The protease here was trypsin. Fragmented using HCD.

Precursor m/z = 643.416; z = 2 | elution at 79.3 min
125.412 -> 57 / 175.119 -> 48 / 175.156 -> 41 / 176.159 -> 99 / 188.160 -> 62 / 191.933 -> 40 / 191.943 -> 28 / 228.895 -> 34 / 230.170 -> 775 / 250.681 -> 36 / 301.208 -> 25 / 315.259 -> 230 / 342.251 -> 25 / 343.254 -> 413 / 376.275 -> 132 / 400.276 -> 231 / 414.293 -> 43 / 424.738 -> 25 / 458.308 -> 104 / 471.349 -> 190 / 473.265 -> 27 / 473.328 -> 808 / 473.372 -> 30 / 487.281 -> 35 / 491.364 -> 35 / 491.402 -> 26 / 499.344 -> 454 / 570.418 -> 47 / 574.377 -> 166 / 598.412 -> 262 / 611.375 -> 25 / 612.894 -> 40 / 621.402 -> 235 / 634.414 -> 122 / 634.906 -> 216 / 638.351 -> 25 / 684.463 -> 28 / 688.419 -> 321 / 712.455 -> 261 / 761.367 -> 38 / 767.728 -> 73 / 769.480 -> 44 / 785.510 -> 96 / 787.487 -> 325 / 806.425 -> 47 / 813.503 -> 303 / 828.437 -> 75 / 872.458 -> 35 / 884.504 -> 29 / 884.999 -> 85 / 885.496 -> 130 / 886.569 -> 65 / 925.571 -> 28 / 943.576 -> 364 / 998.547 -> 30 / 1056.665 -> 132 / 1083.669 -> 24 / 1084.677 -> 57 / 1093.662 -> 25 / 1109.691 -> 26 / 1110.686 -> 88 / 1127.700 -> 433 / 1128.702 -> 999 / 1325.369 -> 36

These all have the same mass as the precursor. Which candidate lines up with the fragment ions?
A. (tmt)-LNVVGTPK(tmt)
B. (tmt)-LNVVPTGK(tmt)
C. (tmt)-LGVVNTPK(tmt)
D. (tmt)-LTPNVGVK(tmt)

The answer is C, (tmt)-LGVVNTPK(tmt). Matched fragment ions of the b and y series: 7 for A, 3 for B, 12 for C and 3 for D.

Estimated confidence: secure
Fragment annotation:
m/z 376.275: y1
m/z 473.328: y2
m/z 574.377: y3
m/z 688.419: y4
m/z 787.487: y5
m/z 943.576: y7
m/z 343.254: b1
m/z 400.276: b2
m/z 499.344: b3
m/z 598.412: b4
m/z 712.455: b5
m/z 813.503: b6
m/z 769.480: y5-H2O
m/z 925.571: y7-H2O
m/z 315.259: a1
m/z 471.349: a3
m/z 570.418: a4
m/z 684.463: a5
m/z 785.510: a6
m/z 634.414: precursor-H2O++
m/z 634.906: precursor-NH3++
m/z 230.170: whole tag